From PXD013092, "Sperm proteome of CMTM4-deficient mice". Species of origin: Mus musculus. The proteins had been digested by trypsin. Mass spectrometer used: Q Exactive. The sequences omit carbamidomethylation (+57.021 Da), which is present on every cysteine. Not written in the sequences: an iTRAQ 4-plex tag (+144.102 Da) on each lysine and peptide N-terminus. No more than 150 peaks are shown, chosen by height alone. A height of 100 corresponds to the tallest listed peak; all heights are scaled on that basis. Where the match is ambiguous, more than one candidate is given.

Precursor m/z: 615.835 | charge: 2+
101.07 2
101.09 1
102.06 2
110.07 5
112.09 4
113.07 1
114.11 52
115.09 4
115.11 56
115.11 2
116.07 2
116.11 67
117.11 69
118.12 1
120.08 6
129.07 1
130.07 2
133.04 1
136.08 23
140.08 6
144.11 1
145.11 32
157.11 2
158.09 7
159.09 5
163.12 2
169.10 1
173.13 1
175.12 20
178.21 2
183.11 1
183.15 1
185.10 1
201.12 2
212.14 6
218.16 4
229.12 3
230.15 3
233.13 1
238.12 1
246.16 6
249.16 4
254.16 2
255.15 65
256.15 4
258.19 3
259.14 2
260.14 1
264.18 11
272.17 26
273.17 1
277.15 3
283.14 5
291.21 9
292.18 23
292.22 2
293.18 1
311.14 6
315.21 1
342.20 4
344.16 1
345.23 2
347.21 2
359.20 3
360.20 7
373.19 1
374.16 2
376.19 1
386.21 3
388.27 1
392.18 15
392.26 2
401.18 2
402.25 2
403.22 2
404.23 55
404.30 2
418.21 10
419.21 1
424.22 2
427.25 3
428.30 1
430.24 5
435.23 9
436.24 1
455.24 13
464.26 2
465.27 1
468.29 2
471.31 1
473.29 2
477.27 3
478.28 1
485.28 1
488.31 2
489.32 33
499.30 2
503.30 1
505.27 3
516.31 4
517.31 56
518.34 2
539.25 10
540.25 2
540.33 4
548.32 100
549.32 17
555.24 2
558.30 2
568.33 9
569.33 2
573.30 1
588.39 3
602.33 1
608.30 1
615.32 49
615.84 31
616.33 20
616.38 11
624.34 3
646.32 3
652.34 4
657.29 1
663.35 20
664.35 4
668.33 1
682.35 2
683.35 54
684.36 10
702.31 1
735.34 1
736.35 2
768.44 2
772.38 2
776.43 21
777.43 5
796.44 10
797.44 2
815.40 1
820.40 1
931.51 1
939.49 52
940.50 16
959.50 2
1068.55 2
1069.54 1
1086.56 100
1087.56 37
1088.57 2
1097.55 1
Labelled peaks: y1 = 175.12, y2 = 272.17, y3 = 435.23, y4 = 548.32, y5 = 663.35, y6 = 776.43, y7 = 939.49, b1 = 292.18, b2 = 455.24, b3 = 568.33, b4 = 683.35, b5 = 796.44, b6 = 959.50, y1-18 = 157.11, y1-17 = 158.09, y2-18 = 254.16, y2-17 = 255.15, y3-17 = 418.21, y5-17 = 646.32, a1 = 264.18, a2 = 427.25, a3 = 540.33, a5 = 768.44, a6 = 931.51, p^2+ = 615.84, internal LD-28 = 201.12, internal LD = 229.12, internal YL-28 = 249.16, internal YL = 277.15, internal LDL = 342.20, internal YLD = 392.18, internal YLDL = 505.27, imm R-17 = 112.09, imm F = 120.08, imm Y = 136.08, whole tag = 145.11, tag reporter = 114.11, tag reporter = 115.11, tag reporter = 115.11, tag reporter = 116.11, tag reporter = 117.11, tag reporter isotope = 118.12, y2-17 isotope = 256.15, y2 isotope = 273.17, b1 isotope = 293.18, y3-17 isotope = 419.21, y3 isotope = 436.24, y4 isotope = 549.32, b3 isotope = 569.33, p^2+ isotope = 616.33, y5 isotope = 664.35, b4 isotope = 684.36, y6 isotope = 777.43, b5 isotope = 797.44, y7 isotope = 940.50
First choice: FYLDLYPR (almost certain)
Molecular formula: C58[13C]3H87N12[15N]O14; Monoisotopic mass: 1229.6566 Da; Explained intensity: 63%; Backbone bonds with an ion: 7 of 7; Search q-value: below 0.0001; Precursor neutral mass: 1229.655 Da